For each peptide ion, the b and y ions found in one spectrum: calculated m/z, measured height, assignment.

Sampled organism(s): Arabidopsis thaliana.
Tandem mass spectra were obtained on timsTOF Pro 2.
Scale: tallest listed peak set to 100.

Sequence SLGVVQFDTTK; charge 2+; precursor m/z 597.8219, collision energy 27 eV
BEGIN PEAKS
258.14 ... 90 (b3)
357.21 ... 93 (b4)
611.30 ... 58 (y5)
739.36 ... 39 (y6)
838.43 ... 80 (y7)
937.50 ... 89 (y8)
994.52 ... 100 (y9)
END PEAKS

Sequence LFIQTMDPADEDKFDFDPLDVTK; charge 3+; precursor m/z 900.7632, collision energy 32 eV
BEGIN PEAKS
603.35 ... 37 (b5)
672.39 ... 31 (y6)
720.36 ... 17 (y12++)
734.39 ... 27 (b6)
784.88 ... 60 (y13++)
849.42 ... 23 (b7)
934.49 ... 58 (y8)
983.95 ... 37 (y17++)
1049.47 ... 44 (y18++)
1099.99 ... 100 (y19++)
1164.02 ... 20 (y20++)
1220.56 ... 57 (y21++)
END PEAKS

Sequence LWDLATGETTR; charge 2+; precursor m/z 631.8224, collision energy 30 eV
BEGIN PEAKS
300.17 ... 81 (b2)
415.20 ... 100 (b3)
664.33 ... 56 (y6)
735.36 ... 93 (y7)
848.45 ... 82 (y8)
963.47 ... 39 (y9)
END PEAKS

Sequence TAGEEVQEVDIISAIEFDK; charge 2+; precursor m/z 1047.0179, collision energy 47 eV
BEGIN PEAKS
409.21 ... 57 (y3)
488.20 ... 98 (b5)
538.25 ... 7 (y4)
587.27 ... 100 (b6)
809.40 ... 40 (y7)
1035.57 ... 47 (y9)
1378.71 ... 32 (y12)
1506.77 ... 26 (y13)
END PEAKS

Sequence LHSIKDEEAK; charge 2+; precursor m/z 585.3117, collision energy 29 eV
BEGIN PEAKS
591.26 ... 36 (y5)
719.36 ... 47 (y6)
823.43 ... 77 (b7)
832.44 ... 90 (y7)
919.47 ... 100 (y8)
952.47 ... 51 (b8)
1023.51 ... 74 (b9)
END PEAKS

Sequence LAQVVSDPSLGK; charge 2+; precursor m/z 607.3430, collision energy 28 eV
BEGIN PEAKS
313.19 ... 41 (b3)
404.25 ... 70 (y4)
412.26 ... 16 (b4)
501.30 ... 97 (y5)
511.32 ... 35 (b5)
598.36 ... 50 (b6)
616.33 ... 40 (y6)
703.36 ... 100 (y7)
713.38 ... 24 (b7)
802.43 ... 45 (y8)
901.50 ... 58 (y9)
1029.56 ... 20 (y10)
1100.59 ... 24 (y11)
END PEAKS

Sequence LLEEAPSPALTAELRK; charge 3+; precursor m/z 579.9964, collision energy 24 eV
BEGIN PEAKS
356.22 ... 65 (b3)
416.30 ... 89 (y3)
485.26 ... 76 (b4)
499.80 ... 100 (y9++)
591.85 ... 70 (y11++)
616.38 ... 69 (y5)
627.36 ... 93 (y12++)
691.89 ... 99 (y13++)
717.43 ... 46 (y6)
756.41 ... 77 (y14++)
812.95 ... 31 (y15++)
901.55 ... 51 (y8)
1182.68 ... 25 (y11)
END PEAKS

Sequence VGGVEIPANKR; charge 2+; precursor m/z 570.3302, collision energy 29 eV
BEGIN PEAKS
313.19 ... 57 (b4)
488.29 ... 25 (y4)
585.35 ... 100 (y5)
698.43 ... 58 (y6)
827.47 ... 28 (y7)
983.56 ... 76 (y9)
1040.58 ... 43 (y10)
END PEAKS

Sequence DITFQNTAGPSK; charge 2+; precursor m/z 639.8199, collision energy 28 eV
BEGIN PEAKS
234.14 ... 100 (y2)
330.17 ... 72 (b3)
388.22 ... 66 (y4)
459.26 ... 62 (y5)
477.23 ... 74 (b4)
605.29 ... 18 (b5)
674.35 ... 76 (y7)
719.34 ... 58 (b6)
802.41 ... 44 (y8)
820.38 ... 50 (b7)
891.42 ... 67 (b8)
948.44 ... 62 (b9)
949.47 ... 62 (y9)
1050.52 ... 64 (y10)
END PEAKS

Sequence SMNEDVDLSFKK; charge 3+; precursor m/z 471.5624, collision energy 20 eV
BEGIN PEAKS
509.31 ... 41 (y4)
540.78 ... 98 (y9++)
577.19 ... 15 (b5)
597.80 ... 100 (y10++)
622.39 ... 98 (y5)
663.32 ... 55 (y11++)
737.42 ... 63 (y6)
791.29 ... 29 (b7)
836.49 ... 62 (y7)
951.51 ... 63 (y8)
END PEAKS

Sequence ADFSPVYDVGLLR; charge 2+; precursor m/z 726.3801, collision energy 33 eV
BEGIN PEAKS
401.29 ... 94 (y3)
421.17 ... 38 (b4)
458.31 ... 40 (y4)
557.38 ... 100 (y5)
617.29 ... 35 (b6)
672.40 ... 53 (y6)
835.47 ... 56 (y7)
934.54 ... 35 (y8)
994.45 ... 18 (b9)
1031.59 ... 69 (y9)
1051.47 ... 29 (b10)
1118.62 ... 32 (y10)
END PEAKS

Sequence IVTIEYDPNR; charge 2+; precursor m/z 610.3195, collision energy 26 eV
BEGIN PEAKS
213.16 ... 51 (b2)
314.21 ... 100 (b3)
386.21 ... 93 (y3)
427.29 ... 75 (b4)
501.24 ... 75 (y4)
664.30 ... 56 (y5)
793.35 ... 93 (y6)
906.43 ... 63 (y7)
1007.48 ... 55 (y8)
1106.55 ... 39 (y9)
END PEAKS